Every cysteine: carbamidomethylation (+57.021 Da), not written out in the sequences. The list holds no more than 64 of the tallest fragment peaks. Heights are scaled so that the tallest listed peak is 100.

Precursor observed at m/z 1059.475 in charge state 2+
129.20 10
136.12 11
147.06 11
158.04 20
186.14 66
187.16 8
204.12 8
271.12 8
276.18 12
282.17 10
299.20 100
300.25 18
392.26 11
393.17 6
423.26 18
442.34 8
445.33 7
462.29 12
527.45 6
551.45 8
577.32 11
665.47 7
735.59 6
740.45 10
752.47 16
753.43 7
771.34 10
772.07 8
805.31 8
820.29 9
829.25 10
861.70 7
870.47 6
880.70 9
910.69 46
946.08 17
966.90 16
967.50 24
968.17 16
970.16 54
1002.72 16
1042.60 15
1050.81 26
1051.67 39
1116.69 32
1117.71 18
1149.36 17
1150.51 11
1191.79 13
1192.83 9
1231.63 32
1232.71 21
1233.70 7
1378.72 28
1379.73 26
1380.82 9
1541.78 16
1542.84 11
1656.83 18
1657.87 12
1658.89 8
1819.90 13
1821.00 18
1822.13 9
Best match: NAIYDYFDSNYSNKFEK
P(correct): 99%
Modified residues: none
Monoisotopic mass: 2116.9378 Da
Intensity explained: 64%
Bonds covered: 14 of 16
Precursor neutral mass: 2116.935 Da
Order not shown by the fragments: S9-Y11
Assigned peaks: y1 = 147.06; y2 = 276.18; y3 = 423.26; y4 = 551.45; y5 = 665.47; y6 = 752.47; y9 = 1116.69; y10 = 1231.63; y11 = 1378.72; y12 = 1541.78; y12++ = 771.34; y13 = 1656.83; y13++ = 829.25; y14 = 1819.90; y14++ = 910.69; y16++ = 1002.72; b2 = 186.14; b3 = 299.20; b4 = 462.29; b5 = 577.32; b6 = 740.45; y1-H2O = 129.20; y6-NH3 = 735.59; b3-NH3 = 282.17; b4-NH3 = 445.33; b7-NH3 = 870.47; a2 = 158.04; a3 = 271.12; precursor-H2O++ = 1050.81; imm Y = 136.12; y6 13C = 753.43; y9 13C = 1117.71; y10 13C = 1232.71; y11 13C = 1379.73; y12 13C = 1542.84; y13 13C = 1657.87

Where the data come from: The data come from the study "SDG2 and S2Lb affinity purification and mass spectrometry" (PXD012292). Source organism: Arabidopsis thaliana. Affinity purification-mass spectrometry was used to identify proteins interacting with the Arabidopsis histone H3K4 methyltransferase SDG2 and the COMPASS-like subunit S2Lb. Immunoprecipitates from myc-SDG2 and S2Lb-GFP expressing seedlings were compared with wild-type seedling controls across biological replicates. The sample: material: seedlings; time: 10 days old. enzyme=trypsin. Which instrument? Orbitrap Fusion. Fragment m/z values are accurate only to about 0.5.